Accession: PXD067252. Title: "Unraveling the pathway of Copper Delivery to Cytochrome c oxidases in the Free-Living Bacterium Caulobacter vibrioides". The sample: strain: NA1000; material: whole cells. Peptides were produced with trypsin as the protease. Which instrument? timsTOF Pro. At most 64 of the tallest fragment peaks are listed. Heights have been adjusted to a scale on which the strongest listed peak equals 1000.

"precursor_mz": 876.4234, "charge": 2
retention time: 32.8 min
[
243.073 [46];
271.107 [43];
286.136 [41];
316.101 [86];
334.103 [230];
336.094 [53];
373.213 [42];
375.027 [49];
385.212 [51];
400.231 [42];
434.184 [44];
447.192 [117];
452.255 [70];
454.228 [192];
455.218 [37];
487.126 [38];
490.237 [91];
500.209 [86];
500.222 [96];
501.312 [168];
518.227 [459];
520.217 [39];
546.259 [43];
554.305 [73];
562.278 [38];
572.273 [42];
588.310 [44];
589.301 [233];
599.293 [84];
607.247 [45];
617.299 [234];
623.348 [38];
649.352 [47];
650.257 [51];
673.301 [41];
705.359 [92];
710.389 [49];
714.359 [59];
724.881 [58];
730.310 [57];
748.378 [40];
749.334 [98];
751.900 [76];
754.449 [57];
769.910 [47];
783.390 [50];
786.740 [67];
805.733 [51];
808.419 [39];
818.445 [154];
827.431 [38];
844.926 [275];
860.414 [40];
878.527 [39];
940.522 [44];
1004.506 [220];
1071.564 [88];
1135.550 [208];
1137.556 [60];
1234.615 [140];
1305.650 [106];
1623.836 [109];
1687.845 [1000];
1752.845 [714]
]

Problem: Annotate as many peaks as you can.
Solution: [(334.103, "b3"), (373.213, "y3"), (447.192, "b4"), (454.228, "b5-CH4SO"), (500.222, "b5-H2O"), (518.227, "b5"), (589.301, "a6"), (599.293, "b6-H2O"), (617.299, "b6"), (705.359, "y6"), (754.449, "y7-CH4SO"), (783.390, "y14^2"), (818.445, "y7"), (1004.506, "y9"), (1135.550, "y10"), (1234.615, "y11"), (1305.650, "y12")]

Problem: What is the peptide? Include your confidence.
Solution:
1) GEM(ox)LAVMGELGM(ox)KPEK [0.99]